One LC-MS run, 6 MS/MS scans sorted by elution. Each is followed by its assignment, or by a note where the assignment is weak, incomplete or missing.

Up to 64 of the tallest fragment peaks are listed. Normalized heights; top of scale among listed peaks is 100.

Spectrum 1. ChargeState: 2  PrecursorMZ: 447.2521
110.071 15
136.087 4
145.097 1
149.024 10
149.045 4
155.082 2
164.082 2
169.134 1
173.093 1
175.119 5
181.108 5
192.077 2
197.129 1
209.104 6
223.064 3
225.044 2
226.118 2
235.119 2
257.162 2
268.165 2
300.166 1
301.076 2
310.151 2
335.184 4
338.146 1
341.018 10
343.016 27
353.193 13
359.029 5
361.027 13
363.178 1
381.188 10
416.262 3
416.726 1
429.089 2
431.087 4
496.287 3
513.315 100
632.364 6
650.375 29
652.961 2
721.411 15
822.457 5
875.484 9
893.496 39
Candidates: no peptide assigned

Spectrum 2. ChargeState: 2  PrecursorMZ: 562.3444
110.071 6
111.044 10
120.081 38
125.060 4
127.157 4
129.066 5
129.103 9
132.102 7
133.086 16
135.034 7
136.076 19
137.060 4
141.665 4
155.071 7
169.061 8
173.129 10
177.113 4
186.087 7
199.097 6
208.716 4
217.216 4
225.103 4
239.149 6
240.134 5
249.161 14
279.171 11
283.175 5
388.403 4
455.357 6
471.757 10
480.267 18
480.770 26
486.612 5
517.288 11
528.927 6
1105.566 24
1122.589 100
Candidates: unassigned

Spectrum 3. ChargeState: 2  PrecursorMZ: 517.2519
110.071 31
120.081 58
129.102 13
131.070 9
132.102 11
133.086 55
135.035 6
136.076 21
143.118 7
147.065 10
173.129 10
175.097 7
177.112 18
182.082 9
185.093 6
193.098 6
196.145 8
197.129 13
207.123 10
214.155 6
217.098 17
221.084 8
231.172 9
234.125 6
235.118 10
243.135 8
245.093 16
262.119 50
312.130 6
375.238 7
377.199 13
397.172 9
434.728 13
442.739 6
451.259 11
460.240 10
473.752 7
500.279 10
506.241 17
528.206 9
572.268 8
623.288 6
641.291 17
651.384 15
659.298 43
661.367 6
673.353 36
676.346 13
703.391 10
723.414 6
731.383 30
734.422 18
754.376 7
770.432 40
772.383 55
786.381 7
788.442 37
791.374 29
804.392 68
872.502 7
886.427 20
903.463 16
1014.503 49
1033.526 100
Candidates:
1) FNISSHSEL 98%
Theoretical neutral mass: 1032.4876 Da; Cleavages seen: 5 of 8; Species: Homo sapiens
Peak identities:
132.102	y1
572.268	y5
659.298	y6
772.383	y7
886.427	y8
262.119	b2
243.135	y2-H2O
641.291	y6-H2O
754.376	y7-H2O
245.093	b2-NH3
234.125	a2
312.130	SSH internal
110.071	immonium H
120.081	immonium F

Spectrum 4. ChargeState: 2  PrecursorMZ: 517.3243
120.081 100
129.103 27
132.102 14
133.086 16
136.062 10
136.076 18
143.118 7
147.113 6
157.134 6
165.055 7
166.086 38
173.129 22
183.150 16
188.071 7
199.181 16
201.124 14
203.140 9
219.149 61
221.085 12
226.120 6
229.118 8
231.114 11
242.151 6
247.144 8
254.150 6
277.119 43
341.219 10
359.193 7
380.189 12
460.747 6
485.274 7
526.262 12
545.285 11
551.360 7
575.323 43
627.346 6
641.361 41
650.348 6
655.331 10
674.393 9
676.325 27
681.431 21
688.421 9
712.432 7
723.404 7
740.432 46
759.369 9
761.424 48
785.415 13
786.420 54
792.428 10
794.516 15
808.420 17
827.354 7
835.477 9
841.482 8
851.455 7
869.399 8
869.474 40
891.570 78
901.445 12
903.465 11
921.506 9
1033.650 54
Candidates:
1) AAPLLNLPPK 85%
Theoretical neutral mass: 1032.6332 Da; Cleavages seen: 5 of 9; Species: Homo sapiens
Peak identities:
147.113	y1
341.219	y3
681.431	y6
794.516	y7
891.570	y8
129.103	y1-H2O
1033.650	p
Likely also present: KLNEGVVEF [z=2] - y1 166.086, b4 485.274, b6 641.361, b7 740.432, b8 869.474

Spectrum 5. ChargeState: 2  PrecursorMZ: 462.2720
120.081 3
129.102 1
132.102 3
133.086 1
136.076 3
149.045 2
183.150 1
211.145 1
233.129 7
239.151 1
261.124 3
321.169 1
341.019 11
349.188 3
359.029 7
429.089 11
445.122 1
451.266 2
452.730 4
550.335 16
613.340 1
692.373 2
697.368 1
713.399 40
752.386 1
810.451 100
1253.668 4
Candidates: no confident match

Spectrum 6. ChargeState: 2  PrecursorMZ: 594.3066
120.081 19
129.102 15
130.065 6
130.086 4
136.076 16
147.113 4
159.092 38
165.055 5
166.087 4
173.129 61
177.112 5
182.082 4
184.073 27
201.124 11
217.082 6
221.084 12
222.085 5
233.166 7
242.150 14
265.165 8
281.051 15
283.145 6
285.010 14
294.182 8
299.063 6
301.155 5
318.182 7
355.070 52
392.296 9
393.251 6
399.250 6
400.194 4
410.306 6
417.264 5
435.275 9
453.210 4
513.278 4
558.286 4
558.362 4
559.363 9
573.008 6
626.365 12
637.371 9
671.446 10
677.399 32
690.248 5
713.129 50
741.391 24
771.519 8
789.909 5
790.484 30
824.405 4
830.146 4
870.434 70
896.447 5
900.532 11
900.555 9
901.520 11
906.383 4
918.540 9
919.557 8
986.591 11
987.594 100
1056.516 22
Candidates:
1) RQDLIDEWI 95%
Theoretical neutral mass: 1186.5982 Da; Cleavages seen: 6 of 8; Species: Homo sapiens
Peak identities:
318.182	y2
400.194	b3
513.278	b4
626.365	b5
741.391	b6
870.434	b7
1056.516	b8
159.092	immonium W

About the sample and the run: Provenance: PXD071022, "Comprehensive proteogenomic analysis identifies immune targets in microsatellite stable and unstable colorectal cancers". Organism(s): Homo sapiens. Recorded for this sample: material: primary tumor tissue (colon); clinical group: gastrointestinal stromal tumor; extract: HLA class I peptides (W6/32 immunoprecipitation). Which protease was used? None; the peptides were measured undigested. The mass spectrometer was Orbitrap Ascend.